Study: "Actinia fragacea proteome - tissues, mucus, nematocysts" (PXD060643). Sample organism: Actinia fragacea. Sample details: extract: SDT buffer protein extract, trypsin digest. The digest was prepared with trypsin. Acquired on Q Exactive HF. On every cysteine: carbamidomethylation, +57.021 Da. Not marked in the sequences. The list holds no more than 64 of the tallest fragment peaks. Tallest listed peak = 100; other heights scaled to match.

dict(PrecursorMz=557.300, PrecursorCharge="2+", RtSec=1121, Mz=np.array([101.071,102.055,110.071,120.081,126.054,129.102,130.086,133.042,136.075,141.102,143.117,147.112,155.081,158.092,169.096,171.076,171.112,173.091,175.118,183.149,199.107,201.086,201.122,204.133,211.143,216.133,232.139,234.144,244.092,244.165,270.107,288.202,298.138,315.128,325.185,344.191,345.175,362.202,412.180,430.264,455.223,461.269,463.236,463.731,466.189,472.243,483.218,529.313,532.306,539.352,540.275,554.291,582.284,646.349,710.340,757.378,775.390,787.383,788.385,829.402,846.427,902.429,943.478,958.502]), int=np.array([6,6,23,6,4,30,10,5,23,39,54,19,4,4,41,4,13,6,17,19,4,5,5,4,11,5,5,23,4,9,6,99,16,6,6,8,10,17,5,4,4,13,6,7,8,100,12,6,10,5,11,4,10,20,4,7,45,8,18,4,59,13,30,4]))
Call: GIPAENAVQSK (prob. 0.99)
Chemical formula: C47H80N14O17
Calculated monoisotopic mass: 1112.5826 Da
Matched intensity: 69%
Backbone bonds with an ion: 9 of 10
Measured neutral mass: 1112.585 Da
Order not shown by the fragments: G1-I2
Explained peaks:
* 147.11 = y1
* 234.14 = y2
* 362.20 = y3
* 461.27 = y4
* 532.31 = y5
* 646.35 = y6
* 775.39 = y7
* 846.43 = y8
* 943.48 = y9
* 472.24 = y9 2+
* 171.11 = b2
* 582.28 = b6
* 129.10 = y1-H2O
* 130.09 = y1-NH3
* 216.13 = y2-H2O
* 344.19 = y3-H2O
* 345.18 = y3-NH3
* 757.38 = y7-H2O
* 829.40 = y8-NH3
* 463.24 = y9-H2O 2+
* 463.73 = y9-NH3 2+
* 143.12 = a2
* 554.29 = a6
* 141.10 = int PA-CO
* 169.10 = int PA
* 173.09 = int AE-CO
* 183.15 = int IP-CO
* 201.09 = int AE
* 211.14 = int IP
* 244.09 = int EN
* 298.14 = int PAE
* 315.13 = int AEN
* 412.18 = int PAEN
* 483.22 = int PAENA
* 101.07 = immonium Q
* 102.06 = immonium E